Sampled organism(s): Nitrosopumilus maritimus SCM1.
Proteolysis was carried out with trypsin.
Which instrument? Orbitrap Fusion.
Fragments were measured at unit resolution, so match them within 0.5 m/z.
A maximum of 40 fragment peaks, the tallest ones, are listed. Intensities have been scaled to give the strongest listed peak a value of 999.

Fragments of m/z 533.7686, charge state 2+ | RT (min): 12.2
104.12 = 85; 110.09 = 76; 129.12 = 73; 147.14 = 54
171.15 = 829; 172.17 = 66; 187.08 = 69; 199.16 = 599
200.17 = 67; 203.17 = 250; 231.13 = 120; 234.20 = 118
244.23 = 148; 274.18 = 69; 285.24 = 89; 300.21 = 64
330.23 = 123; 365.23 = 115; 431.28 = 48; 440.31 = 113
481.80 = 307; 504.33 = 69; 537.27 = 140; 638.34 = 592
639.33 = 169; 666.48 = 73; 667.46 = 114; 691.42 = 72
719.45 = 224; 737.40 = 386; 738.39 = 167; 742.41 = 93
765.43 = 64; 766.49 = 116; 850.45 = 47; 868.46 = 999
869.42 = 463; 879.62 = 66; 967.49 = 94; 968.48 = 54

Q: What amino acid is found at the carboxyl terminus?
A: Residue: lysine (K).

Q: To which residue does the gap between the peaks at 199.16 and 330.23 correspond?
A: The distance between the peaks is 131.07, which fits the residue mass of methionine (M), 131.04.

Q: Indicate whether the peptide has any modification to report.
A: No, none.

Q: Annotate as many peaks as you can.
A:
104.12: imm. M
129.12: y1-H2O
147.14: y1
171.15: a2
199.16: b2
234.20: y2
330.23: b3
365.23: y3
537.27: y5
638.34: y6
639.33: y6 isotope
719.45: y7-H2O
737.40: y7
738.39: y7 isotope
850.45: y8-H2O
868.46: y8
869.42: y8 isotope
967.49: y9
968.48: y9 isotope

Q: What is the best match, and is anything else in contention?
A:
* VVMVTGDMSK - almost certain

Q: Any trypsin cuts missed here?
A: None.